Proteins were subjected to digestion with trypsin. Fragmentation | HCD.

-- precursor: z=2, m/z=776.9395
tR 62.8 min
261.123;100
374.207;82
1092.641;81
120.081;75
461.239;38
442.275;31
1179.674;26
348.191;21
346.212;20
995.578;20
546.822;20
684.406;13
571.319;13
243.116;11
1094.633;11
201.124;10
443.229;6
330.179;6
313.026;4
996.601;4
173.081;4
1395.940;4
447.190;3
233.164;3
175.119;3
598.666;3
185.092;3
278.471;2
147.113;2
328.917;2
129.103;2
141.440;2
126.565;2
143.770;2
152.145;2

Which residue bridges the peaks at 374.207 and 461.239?
Delta = 87.032; match: serine (S) (residue mass 87.032).

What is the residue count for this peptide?
14 amino acid residues.

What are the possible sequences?
[+42.0106]-AFLSPPTLLEGPLR [0.99]

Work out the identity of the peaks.
120.081	immonium F
175.119	y1
185.092	internal SP
201.124	internal LS
261.123	b2
330.179	internal FLS-H2O
346.212	a3
348.191	internal FLS
374.207	b3
442.275	y4
443.229	b4-H2O
461.239	b4
546.822	y10^2
571.319	y5
684.406	y6
1092.641	y10
1179.674	y11

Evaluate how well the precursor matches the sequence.
m/z calculated: 776.9403. Resulting error: -1.1 ppm.